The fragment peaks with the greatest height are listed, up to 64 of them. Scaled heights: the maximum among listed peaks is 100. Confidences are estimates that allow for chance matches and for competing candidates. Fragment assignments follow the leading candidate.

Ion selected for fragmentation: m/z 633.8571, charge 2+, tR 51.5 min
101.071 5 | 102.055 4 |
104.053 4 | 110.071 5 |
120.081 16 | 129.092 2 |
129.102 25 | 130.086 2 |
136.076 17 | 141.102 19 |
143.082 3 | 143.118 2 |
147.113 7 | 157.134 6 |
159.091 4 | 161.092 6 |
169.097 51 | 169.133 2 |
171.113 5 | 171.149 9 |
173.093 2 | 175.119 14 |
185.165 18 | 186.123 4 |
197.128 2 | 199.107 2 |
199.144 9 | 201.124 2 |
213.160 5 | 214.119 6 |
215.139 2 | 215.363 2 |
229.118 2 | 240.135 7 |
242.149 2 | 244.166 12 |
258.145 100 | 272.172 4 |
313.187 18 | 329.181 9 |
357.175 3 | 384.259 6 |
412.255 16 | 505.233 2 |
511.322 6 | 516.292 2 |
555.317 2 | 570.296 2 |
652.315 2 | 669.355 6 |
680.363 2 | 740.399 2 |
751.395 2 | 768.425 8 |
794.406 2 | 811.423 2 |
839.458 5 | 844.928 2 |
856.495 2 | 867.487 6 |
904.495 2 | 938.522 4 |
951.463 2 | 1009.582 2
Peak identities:
161.092: y2 +AA
258.145: y3 +P
329.181: y4 +A
199.144: b2 +VV
313.187: b3 +N
412.255: b4 +V
511.322: b5 +V
768.425: b7 +EQ
867.487: b8 +V
938.522: b9 +A
143.082: y2-H2O
240.135: y3-H2O
751.395: b7-NH3
171.149: a2
384.259: a4
242.149: int(VAA)
357.175: int(VEQ)
101.071: Imm-Q
102.055: Imm-E
Best match: VVNVVEQVAAPAA
Reliability: confident
Lower-ranked matches: nothing close
PTMs: none | Intensity explained: 44% | Bond coverage: 9 of 12 | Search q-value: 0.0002 | From protein: Large ribosomal subunit protein bL27 (rpmA, Q0RPF7) | Location: 77-89 | Species: Frankia alni | Observed mass: 1265.700 Da

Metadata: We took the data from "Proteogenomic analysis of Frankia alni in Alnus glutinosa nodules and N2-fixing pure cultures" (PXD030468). The origin of the sample is Frankia alni. Recorded for this sample: strain: ACN14a. The peptides come from proteins digested with trypsin. Instrument = Q Exactive HF.